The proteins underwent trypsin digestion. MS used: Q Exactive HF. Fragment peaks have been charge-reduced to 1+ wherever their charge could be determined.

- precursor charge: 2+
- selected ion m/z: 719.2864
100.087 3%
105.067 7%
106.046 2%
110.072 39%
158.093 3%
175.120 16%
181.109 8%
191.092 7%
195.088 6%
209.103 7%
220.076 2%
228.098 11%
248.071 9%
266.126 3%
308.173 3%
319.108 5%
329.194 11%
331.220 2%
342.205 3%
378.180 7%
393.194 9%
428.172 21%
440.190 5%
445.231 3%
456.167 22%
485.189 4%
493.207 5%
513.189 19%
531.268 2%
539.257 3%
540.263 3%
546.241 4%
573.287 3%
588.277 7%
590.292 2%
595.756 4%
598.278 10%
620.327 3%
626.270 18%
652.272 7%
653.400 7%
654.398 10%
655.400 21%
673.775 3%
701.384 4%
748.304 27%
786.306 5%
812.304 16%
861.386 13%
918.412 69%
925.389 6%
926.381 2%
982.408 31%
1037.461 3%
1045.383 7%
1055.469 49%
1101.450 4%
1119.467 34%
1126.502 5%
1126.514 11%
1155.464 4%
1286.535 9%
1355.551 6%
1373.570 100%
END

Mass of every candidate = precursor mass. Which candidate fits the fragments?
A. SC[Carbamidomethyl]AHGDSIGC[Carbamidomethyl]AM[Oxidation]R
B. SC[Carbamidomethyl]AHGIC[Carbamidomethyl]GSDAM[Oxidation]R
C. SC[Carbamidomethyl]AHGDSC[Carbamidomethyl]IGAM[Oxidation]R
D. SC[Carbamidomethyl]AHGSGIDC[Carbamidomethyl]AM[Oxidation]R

Answer: B
Totals of matched b and y ions: 11 for A, 15 for B, 11 for C and 11 for D.

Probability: 0.99
Fragment assignments: immonium H = 110.072, y1-17 = 158.093, y1 = 175.120, a2 = 220.076, b2 = 248.071, int AHG = 266.126, int HGI = 308.173, b3 = 319.108, y3-64 = 329.194, y3 = 393.194, a4 = 428.172, b4 = 456.167, b5 = 513.189, y6-64 = 588.277, y11^2 = 595.756, a6 = 598.278, b6 = 626.270, y6 = 652.272, y7-64 = 748.304, b7 = 786.306, y7 = 812.304, y8-64 = 861.386, y9-64 = 918.412, y8 = 925.389, y9 = 982.408, b10 = 1045.383, y10-64 = 1055.469, y10-18 = 1101.450, y10 = 1119.467, y11-64 = 1126.502, y12-64 = 1286.535